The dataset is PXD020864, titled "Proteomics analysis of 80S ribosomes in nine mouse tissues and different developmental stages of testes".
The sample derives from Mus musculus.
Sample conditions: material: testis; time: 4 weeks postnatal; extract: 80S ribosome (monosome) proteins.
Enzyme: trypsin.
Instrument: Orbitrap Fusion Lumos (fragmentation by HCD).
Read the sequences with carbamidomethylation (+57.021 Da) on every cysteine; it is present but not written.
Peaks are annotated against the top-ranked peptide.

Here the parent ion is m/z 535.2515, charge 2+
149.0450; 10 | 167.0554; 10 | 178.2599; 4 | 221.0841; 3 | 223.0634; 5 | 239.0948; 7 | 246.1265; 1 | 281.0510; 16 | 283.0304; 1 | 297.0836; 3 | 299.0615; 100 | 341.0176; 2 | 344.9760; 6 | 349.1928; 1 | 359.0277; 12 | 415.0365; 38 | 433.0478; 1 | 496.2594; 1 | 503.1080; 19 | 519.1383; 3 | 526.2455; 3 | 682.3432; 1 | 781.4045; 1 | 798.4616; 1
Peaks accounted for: 349.1928 is y3 +AMK; 496.2594 is y4 +F; 682.3432 is y5 +W; 781.4045 is y6 +V; 526.2455 is precursor-H2O^2
Sequence: QCVWFAMK
Assignment confidence: fairly high
Mods: only the fixed ones
Molecular formula: C49H72N12O11S2
Share of listed intensity explained: 3%
Cleavages seen: 4 of 7
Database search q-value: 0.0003
From protein: Cystatin-8 (Cst8, P32766)
Residues: 47-54
Taxon: Mus musculus
Order not fixed by the main ion series: Q1-C2, A6-K8